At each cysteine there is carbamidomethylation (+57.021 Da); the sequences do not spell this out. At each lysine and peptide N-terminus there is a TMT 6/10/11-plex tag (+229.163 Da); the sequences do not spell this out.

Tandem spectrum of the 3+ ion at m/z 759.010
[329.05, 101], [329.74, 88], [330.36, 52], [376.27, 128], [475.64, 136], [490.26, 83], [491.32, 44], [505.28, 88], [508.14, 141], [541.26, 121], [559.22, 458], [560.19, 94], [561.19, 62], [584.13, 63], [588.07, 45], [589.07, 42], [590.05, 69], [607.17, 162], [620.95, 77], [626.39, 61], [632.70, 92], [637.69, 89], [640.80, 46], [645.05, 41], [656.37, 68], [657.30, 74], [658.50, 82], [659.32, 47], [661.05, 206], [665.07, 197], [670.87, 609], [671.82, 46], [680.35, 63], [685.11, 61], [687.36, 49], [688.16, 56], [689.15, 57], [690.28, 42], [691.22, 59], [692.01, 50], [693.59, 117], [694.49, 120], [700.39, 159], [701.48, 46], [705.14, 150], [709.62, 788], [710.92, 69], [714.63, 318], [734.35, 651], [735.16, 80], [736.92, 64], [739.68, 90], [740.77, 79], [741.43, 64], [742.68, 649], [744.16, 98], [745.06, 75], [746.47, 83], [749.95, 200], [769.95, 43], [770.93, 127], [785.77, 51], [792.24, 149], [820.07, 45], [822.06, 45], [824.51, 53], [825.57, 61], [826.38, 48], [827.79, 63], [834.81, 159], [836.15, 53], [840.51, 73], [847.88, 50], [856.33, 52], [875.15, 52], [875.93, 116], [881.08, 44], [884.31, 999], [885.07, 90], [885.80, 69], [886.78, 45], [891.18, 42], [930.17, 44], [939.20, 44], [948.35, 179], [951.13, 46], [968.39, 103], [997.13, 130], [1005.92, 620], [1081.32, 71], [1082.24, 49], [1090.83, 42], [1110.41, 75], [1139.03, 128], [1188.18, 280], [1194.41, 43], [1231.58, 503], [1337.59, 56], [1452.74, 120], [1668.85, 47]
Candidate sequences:
- AEEPPSQLDQDTQVQDMD | 90%
Chemical formula: C90[13C]4H148N23[15N]O39S | Theoretical neutral mass: 2274.0161 Da | Residues whose order the peaks leave open: A1-E3, P5-S6, D9-D11, M17-D18
Interpreted peaks:
mz,ion
508.14,y4+
541.26,b3-H2O+ or b8++
559.22,b3+
560.19,b3+ 13C
607.17,y5+
656.37,b4+
770.93,b12++
834.81,b13++
836.15,y7+
840.51,b6+
884.31,b14++
948.35,b15++
968.39,b7+
997.13,b16-H2O++
1005.92,b16++
1194.41,y10+
1668.85,b13+

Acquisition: Sample species: Homo sapiens. Experimental condition: strain: HEK293T; material: cells; extract: phosphopeptide enrichment (Fe-NTA); fraction: 2. The sample was digested using trypsin. These are CID spectra acquired on Orbitrap Fusion Lumos. MS2 resolution: low (0.5 m/z tolerance).